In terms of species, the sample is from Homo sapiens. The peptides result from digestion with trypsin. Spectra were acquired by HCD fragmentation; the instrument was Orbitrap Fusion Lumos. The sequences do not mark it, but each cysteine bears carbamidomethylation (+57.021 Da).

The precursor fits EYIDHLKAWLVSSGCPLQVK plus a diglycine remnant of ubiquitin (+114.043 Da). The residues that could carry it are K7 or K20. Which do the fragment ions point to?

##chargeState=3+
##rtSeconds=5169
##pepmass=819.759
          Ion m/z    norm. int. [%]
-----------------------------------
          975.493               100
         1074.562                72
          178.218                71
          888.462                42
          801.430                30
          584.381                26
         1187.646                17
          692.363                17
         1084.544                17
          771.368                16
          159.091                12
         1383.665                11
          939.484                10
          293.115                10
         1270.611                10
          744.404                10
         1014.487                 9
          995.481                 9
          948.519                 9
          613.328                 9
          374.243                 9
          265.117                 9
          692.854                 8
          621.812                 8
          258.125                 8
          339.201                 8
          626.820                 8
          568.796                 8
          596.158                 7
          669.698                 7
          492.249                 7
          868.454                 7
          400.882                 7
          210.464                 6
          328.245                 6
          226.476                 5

Evidence: y7 at 801.430, y8 at 888.462 and y9 at 975.493. Fits K7. Does not fit K20. Assigned site K7: EYIDHLK[GG]AWLVSSGCPLQVK.

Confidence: almost certain
Assignments:
y3: 374.243
y5: 584.381
y6: 744.404
y7: 801.430
y8: 888.462
y9: 975.493
y10: 1074.562
y11: 1187.646
b2: 293.115
b6: 771.368
b8: 1084.544
b9: 1270.611
b10^2: 692.363
a2: 265.117
internal AW: 258.125
internal PLQ: 339.201
imm. W: 159.091